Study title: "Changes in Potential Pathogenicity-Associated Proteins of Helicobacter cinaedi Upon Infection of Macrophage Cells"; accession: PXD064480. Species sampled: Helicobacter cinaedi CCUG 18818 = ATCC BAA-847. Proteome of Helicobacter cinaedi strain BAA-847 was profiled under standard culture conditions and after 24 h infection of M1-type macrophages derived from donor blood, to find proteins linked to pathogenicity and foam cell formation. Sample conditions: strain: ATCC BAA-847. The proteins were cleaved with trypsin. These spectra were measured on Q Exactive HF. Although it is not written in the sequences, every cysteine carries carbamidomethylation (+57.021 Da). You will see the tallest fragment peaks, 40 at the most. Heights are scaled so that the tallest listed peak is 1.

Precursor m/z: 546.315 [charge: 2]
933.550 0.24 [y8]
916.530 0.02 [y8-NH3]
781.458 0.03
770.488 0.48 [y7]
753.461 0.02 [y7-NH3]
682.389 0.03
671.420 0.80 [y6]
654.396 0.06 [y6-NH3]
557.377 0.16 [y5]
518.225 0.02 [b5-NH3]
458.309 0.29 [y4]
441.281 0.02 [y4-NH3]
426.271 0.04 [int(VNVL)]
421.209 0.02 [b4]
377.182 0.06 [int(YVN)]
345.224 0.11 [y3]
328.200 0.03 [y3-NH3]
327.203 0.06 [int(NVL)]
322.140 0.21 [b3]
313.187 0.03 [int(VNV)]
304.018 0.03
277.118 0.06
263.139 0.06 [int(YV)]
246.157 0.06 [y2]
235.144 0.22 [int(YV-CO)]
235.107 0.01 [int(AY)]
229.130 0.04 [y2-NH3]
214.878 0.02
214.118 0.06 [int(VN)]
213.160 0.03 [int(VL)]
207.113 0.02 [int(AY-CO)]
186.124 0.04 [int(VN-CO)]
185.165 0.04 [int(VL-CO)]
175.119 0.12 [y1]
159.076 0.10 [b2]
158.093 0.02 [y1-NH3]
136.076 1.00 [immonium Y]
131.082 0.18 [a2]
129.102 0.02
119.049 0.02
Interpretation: SAYVNVLVAR - 0.99
Modifications: none
Elemental formula: C49H82N14O14
Share of listed intensity explained: 96%
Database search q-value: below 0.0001
Protein: Lipoprotein (HCBAA847_2157, A0AAI8QI34)
Position in protein: 226-235
Organism: Helicobacter cinaedi
Precursor neutral mass: 1090.615 Da
Stretches of unproven order: S1-A2